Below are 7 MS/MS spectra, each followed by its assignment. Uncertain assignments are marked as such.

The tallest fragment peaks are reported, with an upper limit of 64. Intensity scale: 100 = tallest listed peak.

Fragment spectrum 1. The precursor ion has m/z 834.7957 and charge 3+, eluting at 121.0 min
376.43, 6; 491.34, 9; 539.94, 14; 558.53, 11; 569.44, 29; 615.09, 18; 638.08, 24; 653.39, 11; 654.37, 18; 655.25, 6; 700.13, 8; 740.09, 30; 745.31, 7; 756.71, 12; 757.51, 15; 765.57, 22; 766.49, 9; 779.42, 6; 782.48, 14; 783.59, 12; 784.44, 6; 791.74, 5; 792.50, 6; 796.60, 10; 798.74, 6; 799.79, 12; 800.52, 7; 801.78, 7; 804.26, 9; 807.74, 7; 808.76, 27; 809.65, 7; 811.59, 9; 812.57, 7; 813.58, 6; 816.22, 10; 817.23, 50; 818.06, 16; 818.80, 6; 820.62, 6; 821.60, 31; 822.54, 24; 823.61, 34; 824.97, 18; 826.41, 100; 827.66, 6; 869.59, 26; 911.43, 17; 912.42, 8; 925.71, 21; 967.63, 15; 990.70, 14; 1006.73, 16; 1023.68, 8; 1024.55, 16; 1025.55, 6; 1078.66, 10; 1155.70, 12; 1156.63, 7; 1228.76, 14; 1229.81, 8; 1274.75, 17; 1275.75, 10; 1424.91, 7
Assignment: [TMT6plex]-LILPVGPAGGN[Deamidated]QMLEQYDK[TMT6plex] 75% or [TMT6plex]-LILPVGPAGGNQ[Deamidated]MLEQYDK[TMT6plex] 15%
Positional isomers that this scan does not fully resolve.
Neutral mass: 2501.365 Da
Ions assigned under the best match:
376.43, 6 [y1+]; 491.34, 9 [y2+]; 539.94, 14 [?]; 558.53, 11 [?]; 569.44, 29 [b3+]; 615.09, 18 [?]; 638.08, 24 [?]; 653.39, 11 [?]; 654.37, 18 [y3+]; 655.25, 6 [y3+ isotope]; 700.13, 8 [y9++]; 740.09, 30 [b13++]; 745.31, 7 [?]; 756.71, 12 [y11++]; 757.51, 15 [?]; 765.57, 22 [b5+]; 766.49, 9 [b5+ isotope]; 779.42, 6 [?]; 782.48, 14 [y4+]; 783.59, 12 [?]; 784.44, 6 [?]; 791.74, 5 [?]; 792.50, 6 [y12++]; 796.60, 10 [b14++]; 798.74, 6 [?]; 799.79, 12 [?]; 800.52, 7 [?]; 801.78, 7 [?]; 804.26, 9 [?]; 807.74, 7 [?]; 808.76, 27 [?]; 809.65, 7 [?]; 811.59, 9 [?]; 812.57, 7 [?]; 813.58, 6 [?]; 816.22, 10 [?]; 817.23, 50 [?]; 818.06, 16 [?]; 818.80, 6 [?]; 820.62, 6 [?]; 821.60, 31 [?]; 822.54, 24 [?]; 823.61, 34 [?]; 824.97, 18 [?]; 826.41, 100 [?]; 827.66, 6 [?]; 869.59, 26 [y14++]; 911.43, 17 [y5+]; 912.42, 8 [y5+ isotope]; 925.71, 21 [?]; 967.63, 15 [y16++]; 990.70, 14 [b8+]; 1006.73, 16 [b17++]; 1023.68, 8 [?]; 1024.55, 16 [y6+]; 1025.55, 6 [y6+ isotope]; 1078.66, 10 [?]; 1155.70, 12 [y7+]; 1156.63, 7 [y7+ isotope]; 1228.76, 14 [?]; 1229.81, 8 [?]; 1274.75, 17 [?]; 1275.75, 10 [?]; 1424.91, 7 [?]

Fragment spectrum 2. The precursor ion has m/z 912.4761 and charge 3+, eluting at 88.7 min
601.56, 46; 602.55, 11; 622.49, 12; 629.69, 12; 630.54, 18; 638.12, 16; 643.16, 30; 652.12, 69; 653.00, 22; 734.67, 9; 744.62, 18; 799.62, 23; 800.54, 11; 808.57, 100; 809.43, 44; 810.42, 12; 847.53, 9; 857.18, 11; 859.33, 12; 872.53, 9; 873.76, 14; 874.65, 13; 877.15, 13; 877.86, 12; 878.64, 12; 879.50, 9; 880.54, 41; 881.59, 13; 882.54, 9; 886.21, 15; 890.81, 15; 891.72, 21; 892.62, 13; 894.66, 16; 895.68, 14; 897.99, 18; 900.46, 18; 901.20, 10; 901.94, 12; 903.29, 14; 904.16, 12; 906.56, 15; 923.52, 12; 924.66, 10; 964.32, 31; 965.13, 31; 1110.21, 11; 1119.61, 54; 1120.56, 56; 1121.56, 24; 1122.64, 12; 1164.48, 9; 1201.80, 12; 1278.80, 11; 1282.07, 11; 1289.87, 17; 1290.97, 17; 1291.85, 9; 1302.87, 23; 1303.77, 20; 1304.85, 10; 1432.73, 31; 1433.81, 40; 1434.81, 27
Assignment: [TMT6plex]-EK[TMT6plex]TPSAETPSEPVDWTFAQR selected as M+1 80% or other 20%
Neutral mass: 2734.406 Da (M+1 peak)
Ions assigned:
601.56, 46 [b7++]; 602.55, 11 [?]; 622.49, 12 [y5+]; 629.69, 12 [?]; 630.54, 18 [?]; 638.12, 16 [?]; 643.16, 30 [?]; 652.12, 69 [b8++]; 653.00, 22 [?]; 734.67, 9 [?]; 744.62, 18 [?]; 799.62, 23 [b3-H2O+ or b11-H2O++]; 800.54, 11 [?]; 808.57, 100 [y6+ or b11++]; 809.43, 44 [?]; 810.42, 12 [?]; 847.53, 9 [?]; 857.18, 11 [b12++]; 859.33, 12 [?]; 872.53, 9 [?]; 873.76, 14 [?]; 874.65, 13 [?]; 877.15, 13 [?]; 877.86, 12 [?]; 878.64, 12 [?]; 879.50, 9 [?]; 880.54, 41 [?]; 881.59, 13 [?]; 882.54, 9 [?]; 886.21, 15 [?]; 890.81, 15 [?]; 891.72, 21 [?]; 892.62, 13 [?]; 894.66, 16 [?]; 895.68, 14 [?]; 897.99, 18 [?]; 900.46, 18 [?]; 901.20, 10 [?]; 901.94, 12 [?]; 903.29, 14 [?]; 904.16, 12 [?]; 906.56, 15 [?]; 923.52, 12 [y7+]; 924.66, 10 [?]; 964.32, 31 [b14++]; 965.13, 31 [?]; 1110.21, 11 [?]; 1119.61, 54 [y9+]; 1120.56, 56 [?]; 1121.56, 24 [?]; 1122.64, 12 [?]; 1164.48, 9 [?]; 1201.80, 12 [b7+]; 1278.80, 11 [?]; 1282.07, 11 [?]; 1289.87, 17 [?]; 1290.97, 17 [?]; 1291.85, 9 [?]; 1302.87, 23 [b8+]; 1303.77, 20 [b8+ isotope]; 1304.85, 10 [?]; 1432.73, 31 [y12+]; 1433.81, 40 [?]; 1434.81, 27 [?]

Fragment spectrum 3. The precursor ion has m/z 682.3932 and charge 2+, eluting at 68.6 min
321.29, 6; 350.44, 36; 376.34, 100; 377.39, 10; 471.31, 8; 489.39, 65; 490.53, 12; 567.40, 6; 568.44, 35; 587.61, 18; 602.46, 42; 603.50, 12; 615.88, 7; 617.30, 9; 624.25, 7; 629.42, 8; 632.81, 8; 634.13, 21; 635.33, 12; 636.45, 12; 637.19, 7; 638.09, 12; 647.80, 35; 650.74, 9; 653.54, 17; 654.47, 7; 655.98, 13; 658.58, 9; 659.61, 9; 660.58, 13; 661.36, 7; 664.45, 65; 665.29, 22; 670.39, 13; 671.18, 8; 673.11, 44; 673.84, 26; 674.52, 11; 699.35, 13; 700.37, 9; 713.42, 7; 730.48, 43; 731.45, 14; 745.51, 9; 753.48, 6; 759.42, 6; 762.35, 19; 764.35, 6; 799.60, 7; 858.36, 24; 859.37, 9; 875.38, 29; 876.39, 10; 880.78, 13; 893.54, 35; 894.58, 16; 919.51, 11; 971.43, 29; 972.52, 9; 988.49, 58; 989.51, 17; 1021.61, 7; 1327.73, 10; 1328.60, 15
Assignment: VENQYQLLK[TMT6plex] 99%
Molecular formula: C59[13C]4H103N14[15N]O18
Precursor error: +0.6 ppm
Neutral mass: 1362.772 Da
Ions assigned:
321.29, 6 [?]; 350.44, 36 [?]; 376.34, 100 [y1+]; 377.39, 10 [y1+ isotope]; 471.31, 8 [?]; 489.39, 65 [y2+]; 490.53, 12 [y2+ isotope]; 567.40, 6 [?]; 568.44, 35 [y7++]; 587.61, 18 [?]; 602.46, 42 [y3+]; 603.50, 12 [y3+ isotope]; 615.88, 7 [?]; 617.30, 9 [b5-NH3+]; 624.25, 7 [?]; 629.42, 8 [?]; 632.81, 8 [y8++]; 634.13, 21 [b5+]; 635.33, 12 [?]; 636.45, 12 [?]; 637.19, 7 [?]; 638.09, 12 [?]; 647.80, 35 [?]; 650.74, 9 [?]; 653.54, 17 [?]; 654.47, 7 [?]; 655.98, 13 [?]; 658.58, 9 [?]; 659.61, 9 [?]; 660.58, 13 [?]; 661.36, 7 [?]; 664.45, 65 [?]; 665.29, 22 [?]; 670.39, 13 [?]; 671.18, 8 [?]; 673.11, 44 [precursor-H2O++]; 673.84, 26 [?]; 674.52, 11 [?]; 699.35, 13 [?]; 700.37, 9 [?]; 713.42, 7 [y4-NH3+]; 730.48, 43 [y4+]; 731.45, 14 [y4+ isotope]; 745.51, 9 [?]; 753.48, 6 [?]; 759.42, 6 [?]; 762.35, 19 [b6+]; 764.35, 6 [?]; 799.60, 7 [?]; 858.36, 24 [b7-NH3+]; 859.37, 9 [b7-NH3+ isotope]; 875.38, 29 [b7+]; 876.39, 10 [b7+ isotope]; 880.78, 13 [?]; 893.54, 35 [y5+]; 894.58, 16 [y5+ isotope]; 919.51, 11 [?]; 971.43, 29 [b8-NH3+]; 972.52, 9 [b8-NH3+ isotope]; 988.49, 58 [b8+]; 989.51, 17 [b8+ isotope]; 1021.61, 7 [y6+]; 1327.73, 10 [?]; 1328.60, 15 [?]

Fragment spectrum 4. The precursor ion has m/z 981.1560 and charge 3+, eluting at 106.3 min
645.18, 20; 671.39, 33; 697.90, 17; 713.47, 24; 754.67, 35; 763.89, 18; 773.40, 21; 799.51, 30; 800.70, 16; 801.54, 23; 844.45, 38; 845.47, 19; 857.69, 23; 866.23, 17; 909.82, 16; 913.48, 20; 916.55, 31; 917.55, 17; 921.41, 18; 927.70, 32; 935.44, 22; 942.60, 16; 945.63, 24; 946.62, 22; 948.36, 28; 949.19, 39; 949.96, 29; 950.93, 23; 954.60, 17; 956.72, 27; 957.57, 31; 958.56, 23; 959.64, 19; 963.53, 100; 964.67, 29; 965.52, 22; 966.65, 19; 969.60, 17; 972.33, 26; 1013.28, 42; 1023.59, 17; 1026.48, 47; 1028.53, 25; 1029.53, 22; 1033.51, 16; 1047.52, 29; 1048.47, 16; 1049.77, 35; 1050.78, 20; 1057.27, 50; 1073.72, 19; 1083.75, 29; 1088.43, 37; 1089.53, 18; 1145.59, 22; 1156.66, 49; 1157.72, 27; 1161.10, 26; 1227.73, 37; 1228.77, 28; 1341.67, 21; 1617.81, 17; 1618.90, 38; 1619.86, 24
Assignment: [TMT6plex]-AGSC[Carbamidomethyl]PVDGDGPVTTAVAGAALAQDAFHR selected as M+1 90%
Molecular formula: C122[13C]4H199N36[15N]O42S
Neutral mass: 2940.446 Da (M+1 peak)
Ions assigned:
645.18, 20 [?]; 671.39, 33 [b12++]; 697.90, 17 [?]; 713.47, 24 [?]; 754.67, 35 [?]; 763.89, 18 [?]; 773.40, 21 [y6+]; 799.51, 30 [?]; 800.70, 16 [?]; 801.54, 23 [b6+]; 844.45, 38 [y7+]; 845.47, 19 [y7+ isotope]; 857.69, 23 [b16++]; 866.23, 17 [?]; 909.82, 16 [?]; 913.48, 20 [?]; 916.55, 31 [b7+]; 917.55, 17 [b7+ isotope]; 921.41, 18 [?]; 927.70, 32 [?]; 935.44, 22 [?]; 942.60, 16 [?]; 945.63, 24 [?]; 946.62, 22 [?]; 948.36, 28 [?]; 949.19, 39 [?]; 949.96, 29 [?]; 950.93, 23 [?]; 954.60, 17 [?]; 956.72, 27 [?]; 957.57, 31 [y8+]; 958.56, 23 [y8+ isotope]; 959.64, 19 [?]; 963.53, 100 [?]; 964.67, 29 [?]; 965.52, 22 [?]; 966.65, 19 [?]; 969.60, 17 [?]; 972.33, 26 [?]; 1013.28, 42 [y21++]; 1023.59, 17 [?]; 1026.48, 47 [?]; 1028.53, 25 [y9+]; 1029.53, 22 [?]; 1033.51, 16 [?]; 1047.52, 29 [?]; 1048.47, 16 [?]; 1049.77, 35 [?]; 1050.78, 20 [?]; 1057.27, 50 [?]; 1073.72, 19 [?]; 1083.75, 29 [?]; 1088.43, 37 [b9+]; 1089.53, 18 [b9+ isotope]; 1145.59, 22 [b10+]; 1156.66, 49 [y11+]; 1157.72, 27 [y11+ isotope]; 1161.10, 26 [?]; 1227.73, 37 [y12+]; 1228.77, 28 [y12+ isotope]; 1341.67, 21 [b12+]; 1617.81, 17 [?]; 1618.90, 38 [?]; 1619.86, 24 [?]

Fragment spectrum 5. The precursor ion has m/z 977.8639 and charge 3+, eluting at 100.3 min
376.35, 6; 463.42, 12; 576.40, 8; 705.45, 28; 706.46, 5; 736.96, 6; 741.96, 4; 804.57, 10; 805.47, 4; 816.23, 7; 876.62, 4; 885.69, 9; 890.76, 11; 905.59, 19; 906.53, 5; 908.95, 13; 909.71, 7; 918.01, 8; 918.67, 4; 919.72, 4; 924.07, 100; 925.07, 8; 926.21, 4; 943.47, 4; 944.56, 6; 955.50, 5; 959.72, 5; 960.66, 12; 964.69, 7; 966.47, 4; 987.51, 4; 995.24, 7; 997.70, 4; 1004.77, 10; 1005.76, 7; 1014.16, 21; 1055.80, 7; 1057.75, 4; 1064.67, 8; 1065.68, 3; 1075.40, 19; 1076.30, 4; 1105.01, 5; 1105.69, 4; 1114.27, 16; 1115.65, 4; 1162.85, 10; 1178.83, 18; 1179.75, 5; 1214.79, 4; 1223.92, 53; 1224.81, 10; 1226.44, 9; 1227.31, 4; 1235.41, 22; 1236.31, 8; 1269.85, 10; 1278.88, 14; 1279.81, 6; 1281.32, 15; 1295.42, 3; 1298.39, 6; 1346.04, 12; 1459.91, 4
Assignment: IQEDPSLC[Carbamidomethyl]GDK[TMT6plex]PSISAVTVELSK[TMT6plex] 99%
Molecular formula: C121[13C]8H217N29[15N]2O43S
Precursor error: +0.8 ppm
Neutral mass: 2930.570 Da
Ions assigned:
376.35, 6 [y1+]; 463.42, 12 [y2+]; 576.40, 8 [y3+]; 705.45, 28 [y4+]; 706.46, 5 [y4+ isotope]; 736.96, 6 [b11++]; 741.96, 4 [?]; 804.57, 10 [y5+]; 805.47, 4 [y5+ isotope]; 816.23, 7 [?]; 876.62, 4 [?]; 885.69, 9 [b14++]; 890.76, 11 [?]; 905.59, 19 [y6+]; 906.53, 5 [y6+ isotope]; 908.95, 13 [y13++]; 909.71, 7 [?]; 918.01, 8 [?]; 918.67, 4 [?]; 919.72, 4 [?]; 924.07, 100 [?]; 925.07, 8 [?]; 926.21, 4 [?]; 943.47, 4 [b8+]; 944.56, 6 [?]; 955.50, 5 [?]; 959.72, 5 [?]; 960.66, 12 [?]; 964.69, 7 [b16++]; 966.47, 4 [?]; 987.51, 4 [?]; 995.24, 7 [y15++]; 997.70, 4 [?]; 1004.77, 10 [y7+]; 1005.76, 7 [y7+ isotope]; 1014.16, 21 [b17++]; 1055.80, 7 [?]; 1057.75, 4 [y8-H2O+]; 1064.67, 8 [b18++]; 1065.68, 3 [?]; 1075.40, 19 [y16++]; 1076.30, 4 [?]; 1105.01, 5 [?]; 1105.69, 4 [?]; 1114.27, 16 [b19++]; 1115.65, 4 [b10+]; 1162.85, 10 [y9+]; 1178.83, 18 [b20++]; 1179.75, 5 [?]; 1214.79, 4 [?]; 1223.92, 53 [y19++]; 1224.81, 10 [?]; 1226.44, 9 [b21-H2O++]; 1227.31, 4 [?]; 1235.41, 22 [b21++]; 1236.31, 8 [?]; 1269.85, 10 [b22-H2O++]; 1278.88, 14 [b22++]; 1279.81, 6 [?]; 1281.32, 15 [y20++]; 1295.42, 3 [?]; 1298.39, 6 [?]; 1346.04, 12 [y21++]; 1459.91, 4 [y12+]

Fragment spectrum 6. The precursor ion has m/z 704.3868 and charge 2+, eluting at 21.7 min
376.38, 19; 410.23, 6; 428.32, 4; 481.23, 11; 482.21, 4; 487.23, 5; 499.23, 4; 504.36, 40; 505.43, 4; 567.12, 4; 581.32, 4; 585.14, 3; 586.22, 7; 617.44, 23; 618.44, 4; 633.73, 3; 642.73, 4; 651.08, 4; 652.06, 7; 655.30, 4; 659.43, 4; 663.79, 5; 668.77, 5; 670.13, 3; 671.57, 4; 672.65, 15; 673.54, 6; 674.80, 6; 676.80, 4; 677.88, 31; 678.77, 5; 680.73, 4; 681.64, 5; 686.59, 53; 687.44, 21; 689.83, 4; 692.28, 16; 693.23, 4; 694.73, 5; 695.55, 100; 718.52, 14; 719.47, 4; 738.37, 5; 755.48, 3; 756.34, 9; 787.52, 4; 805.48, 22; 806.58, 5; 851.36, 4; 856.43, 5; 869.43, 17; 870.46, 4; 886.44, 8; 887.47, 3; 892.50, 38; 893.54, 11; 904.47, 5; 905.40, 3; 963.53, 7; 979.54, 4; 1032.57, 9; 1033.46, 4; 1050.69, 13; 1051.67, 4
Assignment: QTQSASSTLQK[TMT6plex] 99%
Molecular formula: C55[13C]4H103N16[15N]O22
Precursor error: +1.6 ppm
Neutral mass: 1406.759 Da
Ions assigned:
376.38, 19 [y1+]; 410.23, 6 [?]; 428.32, 4 [?]; 481.23, 11 [?]; 482.21, 4 [?]; 487.23, 5 [?]; 499.23, 4 [b5-NH3+]; 504.36, 40 [y2+]; 505.43, 4 [y2+ isotope]; 567.12, 4 [?]; 581.32, 4 [?]; 585.14, 3 [?]; 586.22, 7 [b6-NH3+]; 617.44, 23 [y3+]; 618.44, 4 [y3+ isotope]; 633.73, 3 [?]; 642.73, 4 [?]; 651.08, 4 [?]; 652.06, 7 [?]; 655.30, 4 [?]; 659.43, 4 [?]; 663.79, 5 [?]; 668.77, 5 [?]; 670.13, 3 [?]; 671.57, 4 [?]; 672.65, 15 [?]; 673.54, 6 [?]; 674.80, 6 [?]; 676.80, 4 [?]; 677.88, 31 [?]; 678.77, 5 [?]; 680.73, 4 [?]; 681.64, 5 [?]; 686.59, 53 [?]; 687.44, 21 [?]; 689.83, 4 [?]; 692.28, 16 [?]; 693.23, 4 [?]; 694.73, 5 [?]; 695.55, 100 [precursor-H2O++]; 718.52, 14 [y4+]; 719.47, 4 [y4+ isotope]; 738.37, 5 [?]; 755.48, 3 [?]; 756.34, 9 [?]; 787.52, 4 [y5-H2O+]; 805.48, 22 [y5+]; 806.58, 5 [y5+ isotope]; 851.36, 4 [?]; 856.43, 5 [?]; 869.43, 17 [?]; 870.46, 4 [?]; 886.44, 8 [b9-H2O+]; 887.47, 3 [?]; 892.50, 38 [y6+]; 893.54, 11 [y6+ isotope]; 904.47, 5 [b9+]; 905.40, 3 [b9+ isotope]; 963.53, 7 [y7+]; 979.54, 4 [?]; 1032.57, 9 [b10+ or y8-H2O+]; 1033.46, 4 [?]; 1050.69, 13 [y8+]; 1051.67, 4 [y8+ isotope]

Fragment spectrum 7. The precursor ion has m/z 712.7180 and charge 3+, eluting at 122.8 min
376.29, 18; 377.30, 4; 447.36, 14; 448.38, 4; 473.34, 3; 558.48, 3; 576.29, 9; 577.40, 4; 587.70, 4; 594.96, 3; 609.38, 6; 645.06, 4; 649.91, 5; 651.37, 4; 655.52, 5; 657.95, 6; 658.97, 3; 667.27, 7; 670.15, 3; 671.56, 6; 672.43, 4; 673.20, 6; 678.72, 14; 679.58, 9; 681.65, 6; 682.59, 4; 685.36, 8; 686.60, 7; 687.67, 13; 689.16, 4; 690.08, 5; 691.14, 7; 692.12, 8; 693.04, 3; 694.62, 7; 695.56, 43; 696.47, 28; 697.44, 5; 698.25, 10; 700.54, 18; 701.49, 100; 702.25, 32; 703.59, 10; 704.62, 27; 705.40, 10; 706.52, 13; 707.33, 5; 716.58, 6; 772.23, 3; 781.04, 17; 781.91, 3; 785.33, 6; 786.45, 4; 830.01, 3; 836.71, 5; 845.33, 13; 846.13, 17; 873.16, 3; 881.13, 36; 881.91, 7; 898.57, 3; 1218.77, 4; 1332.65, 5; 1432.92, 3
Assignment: [TMT6plex]-AWALNLN[Deamidated]GFDVEEAK[TMT6plex] 95%
Molecular formula: C92[13C]8H152N20[15N]2O29
Precursor error: +0.8 ppm
Neutral mass: 2135.132 Da
Ions assigned:
376.29, 18 [y1+]; 377.30, 4 [y1+ isotope]; 447.36, 14 [y2+]; 448.38, 4 [y2+ isotope]; 473.34, 3 [?]; 558.48, 3 [?]; 576.29, 9 [y3+]; 577.40, 4 [y3+ isotope]; 587.70, 4 [?]; 594.96, 3 [?]; 609.38, 6 [b9++]; 645.06, 4 [?]; 649.91, 5 [?]; 651.37, 4 [?]; 655.52, 5 [?]; 657.95, 6 [?]; 658.97, 3 [?]; 667.27, 7 [?]; 670.15, 3 [?]; 671.56, 6 [b4+]; 672.43, 4 [?]; 673.20, 6 [?]; 678.72, 14 [?]; 679.58, 9 [?]; 681.65, 6 [?]; 682.59, 4 [?]; 685.36, 8 [?]; 686.60, 7 [?]; 687.67, 13 [?]; 689.16, 4 [?]; 690.08, 5 [?]; 691.14, 7 [?]; 692.12, 8 [?]; 693.04, 3 [?]; 694.62, 7 [?]; 695.56, 43 [?]; 696.47, 28 [?]; 697.44, 5 [?]; 698.25, 10 [?]; 700.54, 18 [?]; 701.49, 100 [?]; 702.25, 32 [?]; 703.59, 10 [?]; 704.62, 27 [?]; 705.40, 10 [?]; 706.52, 13 [?]; 707.33, 5 [?]; 716.58, 6 [b11++]; 772.23, 3 [?]; 781.04, 17 [b12++ or y12-H2O++]; 781.91, 3 [?]; 785.33, 6 [b5+]; 786.45, 4 [?]; 830.01, 3 [?]; 836.71, 5 [?]; 845.33, 13 [b13++]; 846.13, 17 [?]; 873.16, 3 [?]; 881.13, 36 [b14++]; 881.91, 7 [?]; 898.57, 3 [b6+]; 1218.77, 4 [?]; 1332.65, 5 [b10+]; 1432.92, 3 [?]

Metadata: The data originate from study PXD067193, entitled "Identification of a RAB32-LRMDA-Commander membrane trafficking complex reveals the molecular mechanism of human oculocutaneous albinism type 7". Sample: Homo sapiens. Experimental condition: material: GFP-trap pulldown from cultured cells; treatment: GFP-trap pull-down; method: TMT 10plex, high-pH fractionated, SPS-MS3, Proteome Discoverer result file. Proteolysis: trypsin. Fragmentation used: CID. The fragment scans are low resolution (about ±0.5 m/z).